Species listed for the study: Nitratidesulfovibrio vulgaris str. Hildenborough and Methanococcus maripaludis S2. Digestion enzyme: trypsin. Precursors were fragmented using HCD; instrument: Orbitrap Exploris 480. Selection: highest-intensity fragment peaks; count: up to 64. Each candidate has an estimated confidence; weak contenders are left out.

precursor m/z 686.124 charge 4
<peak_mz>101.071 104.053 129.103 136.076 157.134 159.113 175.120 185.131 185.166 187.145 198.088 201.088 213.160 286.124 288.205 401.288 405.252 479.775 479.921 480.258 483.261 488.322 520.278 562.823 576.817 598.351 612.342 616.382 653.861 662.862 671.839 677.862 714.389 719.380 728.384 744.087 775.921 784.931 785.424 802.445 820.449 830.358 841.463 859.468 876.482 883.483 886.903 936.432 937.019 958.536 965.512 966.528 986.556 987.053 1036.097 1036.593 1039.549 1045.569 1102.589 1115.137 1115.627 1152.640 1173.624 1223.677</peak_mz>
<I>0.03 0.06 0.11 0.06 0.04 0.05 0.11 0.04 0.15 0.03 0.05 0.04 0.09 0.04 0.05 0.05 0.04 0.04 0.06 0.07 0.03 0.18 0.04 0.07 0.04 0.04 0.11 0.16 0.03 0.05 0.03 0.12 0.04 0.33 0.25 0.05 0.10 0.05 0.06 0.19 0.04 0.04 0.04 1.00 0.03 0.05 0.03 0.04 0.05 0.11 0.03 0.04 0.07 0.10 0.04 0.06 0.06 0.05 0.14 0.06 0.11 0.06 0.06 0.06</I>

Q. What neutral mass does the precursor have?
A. 2740.467 Da; that is (m/z − 1.00728) times 4.

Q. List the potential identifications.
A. KLYKIDDYIAMTIAGSVGDAQSLIR (0.99)

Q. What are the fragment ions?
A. y8+ 859.468, b12-H2O++ 719.380, b12++ 728.384, y7+ 802.445, y4+ 488.322, y5+ 616.382, y11+ 1102.589, b11++ 677.862, y1+ 175.120, b10++ 612.342, y9+ 958.536, b13-H2O++ 775.921, b9+ 1152.640, Imm-Y 136.076, Imm-M 104.053, b10+ 1223.677, b8+ 1039.549, y7-NH3+ 785.424, y12+ 1173.624, b13++ 784.931, y10+ 1045.569, y2+ 288.205, y3+ 401.288, b3+ 405.252, b14++ 820.449, internal-IA 185.131, b9++ 576.817, y9++ 479.775, b8++ 520.278, y8-H2O+ 841.463, internal-IA-CO 157.134, b7+ 876.482, Imm-Q 101.071

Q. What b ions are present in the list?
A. b3, b7, b8, b9, b10, b11, b12, b13 and b14.